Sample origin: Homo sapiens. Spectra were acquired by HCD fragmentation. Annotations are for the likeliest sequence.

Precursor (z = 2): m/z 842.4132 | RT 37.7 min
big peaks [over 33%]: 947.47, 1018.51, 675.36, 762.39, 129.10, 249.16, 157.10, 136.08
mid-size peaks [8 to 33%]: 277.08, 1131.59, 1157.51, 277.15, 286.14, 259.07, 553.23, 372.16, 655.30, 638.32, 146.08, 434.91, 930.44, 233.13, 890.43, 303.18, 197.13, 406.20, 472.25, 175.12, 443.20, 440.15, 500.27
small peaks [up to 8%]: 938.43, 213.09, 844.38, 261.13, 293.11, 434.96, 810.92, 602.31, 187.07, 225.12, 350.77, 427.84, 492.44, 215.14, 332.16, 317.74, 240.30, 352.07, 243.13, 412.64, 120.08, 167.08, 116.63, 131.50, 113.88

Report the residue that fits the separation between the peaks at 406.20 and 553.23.
The gap amounts to 147.03; the matching residue is methionine (M) with oxidation at residue mass 147.04.

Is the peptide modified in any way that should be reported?
Yes. To report: oxidation on M4.

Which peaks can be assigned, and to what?
175.12	y1
303.18	y2
675.36	y5
762.39	y6
947.47	y8
1018.51	y9
1131.59	y10
277.15	b2
406.20	b3
553.23	b4
930.44	y8-NH3
249.16	a2
233.13	int M[Oxidation]I-CO
259.07	int EM[Oxidation]-H2O
261.13	int M[Oxidation]I
277.08	int EM[Oxidation]
293.11	int YE
332.16	int M[Oxidation]IA
440.15	int YEM[Oxidation]
120.08	immonium F
136.08	immonium Y

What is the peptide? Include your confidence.
LYEM[Oxidation]IAGQSPFQQR 0.99